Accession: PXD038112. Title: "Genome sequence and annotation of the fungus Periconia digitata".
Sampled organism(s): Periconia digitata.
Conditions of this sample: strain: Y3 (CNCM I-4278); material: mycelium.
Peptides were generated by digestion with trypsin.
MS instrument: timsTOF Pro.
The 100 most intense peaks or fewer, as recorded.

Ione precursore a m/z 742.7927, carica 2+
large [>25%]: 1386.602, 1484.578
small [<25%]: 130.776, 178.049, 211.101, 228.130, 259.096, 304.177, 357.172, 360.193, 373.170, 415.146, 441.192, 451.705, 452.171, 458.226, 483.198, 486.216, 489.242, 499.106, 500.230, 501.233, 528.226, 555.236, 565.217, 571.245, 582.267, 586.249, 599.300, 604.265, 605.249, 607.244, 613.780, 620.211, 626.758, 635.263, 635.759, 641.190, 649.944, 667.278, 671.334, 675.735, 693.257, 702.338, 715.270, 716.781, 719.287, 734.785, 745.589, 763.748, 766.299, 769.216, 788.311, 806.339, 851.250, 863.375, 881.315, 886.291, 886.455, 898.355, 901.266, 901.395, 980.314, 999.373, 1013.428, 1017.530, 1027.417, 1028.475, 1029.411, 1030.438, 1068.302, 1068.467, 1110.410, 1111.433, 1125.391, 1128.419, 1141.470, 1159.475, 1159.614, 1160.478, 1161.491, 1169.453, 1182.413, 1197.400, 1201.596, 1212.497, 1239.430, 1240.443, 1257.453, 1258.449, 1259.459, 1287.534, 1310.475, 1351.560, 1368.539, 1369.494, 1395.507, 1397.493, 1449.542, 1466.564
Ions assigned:
mz,ion
360.193,y(4)
489.242,y(5) +E
604.265,y(6) +D
719.287,y(7) +D
886.291,y(8) +S[+79.9663]
999.373,y(9) +I
1128.419,y(10) +E
1257.453,y(11) +E
693.257,y(12)(2+) +Q
228.130,b(2) +VQ
357.172,b(3) +E
486.216,b(4) +E
599.300,b(5) +I
766.299,b(6) +S[+79.9663]
881.315,b(7) +D
1125.391,b(9) +DE
1182.413,b(10) +G
1239.430,b(11) +G
1310.475,b(12) +A
586.249,y(6)-H2O
788.311,y(8)-H3PO4
901.395,y(9)-H3PO4
1030.438,y(10)-H3PO4
1110.410,y(10)-H2O
1159.475,y(11)-H3PO4
1287.534,y(12)-H3PO4
582.267,b(5)-NH3
898.355,b(8)-H3PO4
1027.417,b(9)-H3PO4
1141.470,b(11)-H3PO4
1212.497,b(12)-H3PO4
1484.578,parent
500.230,internal QEEI
501.233,internal QEEI+i
1160.478,y(11)-H3PO4+i
1161.491,y(11)-H3PO4+2i
1240.443,b(11)+i
1258.449,y(11)+i
Best hit: VQEEIS[+79.9663]DDEGGAR (99%)
Chemical formula: C55H90N17O29P
Error: -8.0 ppm
Explained intensity: 64%
Backbone bonds with an ion: 12 of 12
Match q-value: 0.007
From protein: Tetraspanin Tsp3 (PDIGIT_LOCUS1056, A0A9W4U2K4)
Location: 255-267
Residues whose order the peaks leave open: none